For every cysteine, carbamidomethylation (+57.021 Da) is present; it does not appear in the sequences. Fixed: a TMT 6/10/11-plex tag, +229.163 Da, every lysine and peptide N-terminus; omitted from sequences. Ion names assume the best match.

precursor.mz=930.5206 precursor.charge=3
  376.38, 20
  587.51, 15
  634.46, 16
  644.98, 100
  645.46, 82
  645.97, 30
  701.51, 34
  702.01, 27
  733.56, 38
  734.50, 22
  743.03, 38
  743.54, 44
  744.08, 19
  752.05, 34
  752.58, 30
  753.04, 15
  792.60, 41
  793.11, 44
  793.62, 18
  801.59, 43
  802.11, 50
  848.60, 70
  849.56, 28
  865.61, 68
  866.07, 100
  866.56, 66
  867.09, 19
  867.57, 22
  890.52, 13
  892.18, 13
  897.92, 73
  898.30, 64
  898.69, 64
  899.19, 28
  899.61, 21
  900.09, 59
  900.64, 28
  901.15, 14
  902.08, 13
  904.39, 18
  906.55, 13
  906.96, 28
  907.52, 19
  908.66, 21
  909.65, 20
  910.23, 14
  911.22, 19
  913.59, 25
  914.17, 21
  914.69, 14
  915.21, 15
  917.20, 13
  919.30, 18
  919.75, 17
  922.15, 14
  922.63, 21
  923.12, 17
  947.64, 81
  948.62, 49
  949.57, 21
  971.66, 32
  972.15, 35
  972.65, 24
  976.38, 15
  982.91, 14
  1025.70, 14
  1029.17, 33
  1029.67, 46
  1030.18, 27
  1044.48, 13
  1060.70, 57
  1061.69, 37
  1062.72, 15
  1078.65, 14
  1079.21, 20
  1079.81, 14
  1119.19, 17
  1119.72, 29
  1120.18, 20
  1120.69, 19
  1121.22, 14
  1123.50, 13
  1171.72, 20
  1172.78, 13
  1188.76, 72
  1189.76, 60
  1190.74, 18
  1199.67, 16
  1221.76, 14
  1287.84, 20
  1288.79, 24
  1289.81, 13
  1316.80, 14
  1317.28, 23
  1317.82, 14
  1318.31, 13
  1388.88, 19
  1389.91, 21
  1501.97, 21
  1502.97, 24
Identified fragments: 634.46 -> y6 | 733.56 -> y7 | 848.60 -> y8 | 947.64 -> y9 | 1060.70 -> y10 | 1188.76 -> y11 | 1287.84 -> y12 | 1388.88 -> y13 | 1501.97 -> y14 | 890.52 -> y16²⁺ | 587.51 -> b1 | 1288.79 -> b7 | 701.51 -> b8²⁺ | 1502.97 -> b9 | 801.59 -> b10²⁺ | 865.61 -> b11²⁺ | 922.15 -> b12²⁺ | 971.66 -> b13²⁺ | 1029.17 -> b14²⁺ | 1078.65 -> b15²⁺ | 1171.72 -> y11-NH3 | 792.60 -> b10-H2O²⁺ | 1120.18 -> b16-H2O²⁺ | 734.50 -> y7 13C | 849.56 -> y8 13C | 948.62 -> y9 13C | 1061.69 -> y10 13C | 1172.78 -> y11-NH3 13C | 1189.76 -> y11 13C | 1289.81 -> b7 13C
Best candidate: KHQGTYN[Deamidated]LTVQIVN[Deamidated]VTIASSR
Match probability: 0.90
Could also be: KHQ[Deamidated]GTYNLTVQIVN[Deamidated]VTIASSR - 0.10
Modified residues: deamidation on N7 and deamidation on N14
Molecular formula: C117[13C]8H207N31[15N]2O38
Measured neutral mass: 2788.540 Da
Residues whose order the peaks leave open: H2-T5, Y6-N7, T16-R21

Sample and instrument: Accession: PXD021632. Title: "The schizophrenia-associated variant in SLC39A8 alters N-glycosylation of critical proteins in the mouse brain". The biological material was derived from Mus musculus. Experimental condition: material: cerebral cortex; time: adult; extract: N-glycopeptides (HILIC and multi-lectin enrichment, PNGase F deglycosylated); fraction: 13. Proteolysis was carried out with trypsin. Data were collected with CID fragmentation on Orbitrap Fusion Lumos. MS2 resolution: low (0.5 m/z tolerance).